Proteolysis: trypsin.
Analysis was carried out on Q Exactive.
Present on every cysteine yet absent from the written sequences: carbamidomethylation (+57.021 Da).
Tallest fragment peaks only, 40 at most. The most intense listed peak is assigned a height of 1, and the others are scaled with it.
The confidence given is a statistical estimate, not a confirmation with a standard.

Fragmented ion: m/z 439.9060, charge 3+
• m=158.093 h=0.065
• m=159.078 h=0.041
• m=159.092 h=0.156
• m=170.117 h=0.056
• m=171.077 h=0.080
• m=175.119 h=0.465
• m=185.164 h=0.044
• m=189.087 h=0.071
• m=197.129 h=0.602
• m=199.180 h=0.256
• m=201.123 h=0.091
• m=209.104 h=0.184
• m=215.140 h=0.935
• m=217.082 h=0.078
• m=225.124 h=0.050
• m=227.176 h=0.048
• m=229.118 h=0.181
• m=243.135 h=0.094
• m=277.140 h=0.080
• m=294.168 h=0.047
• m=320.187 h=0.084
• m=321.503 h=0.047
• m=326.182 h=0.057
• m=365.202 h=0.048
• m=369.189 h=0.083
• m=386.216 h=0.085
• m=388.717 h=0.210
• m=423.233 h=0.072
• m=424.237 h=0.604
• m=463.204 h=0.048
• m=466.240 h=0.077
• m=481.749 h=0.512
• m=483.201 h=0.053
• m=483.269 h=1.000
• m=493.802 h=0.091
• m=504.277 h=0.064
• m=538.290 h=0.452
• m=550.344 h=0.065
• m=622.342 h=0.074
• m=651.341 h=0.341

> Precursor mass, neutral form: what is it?
Multiplying (m/z − 1.00728) by 3 gives a neutral mass of 1316.696 Da.

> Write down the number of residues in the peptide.
Residues: 12.

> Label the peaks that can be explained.
y1 +R = 175.119, y4 +PGG = 386.216, y5 +P = 483.269, y6^2+ +R = 320.187, y7^2+ +H = 388.717, y8^2+ +A = 424.237, y9^2+ +D = 481.749, y9^3+ = 321.503, y10^2+ +L = 538.290, b2 +EI = 243.135, y1-NH3 = 158.093, y4-NH3 = 369.189, y5-NH3 = 466.240, y6-NH3 = 622.342, b2-H2O = 225.124, a2 = 215.140, int(IL-CO) = 199.180, int(LD-CO) = 201.123, int(AH) = 209.104, int(IL) = 227.176, int(LD) = 229.118, int(HR) = 294.168, int(AHR) = 365.202

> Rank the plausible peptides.
* EILDAHRPPGGR (prob. 99%)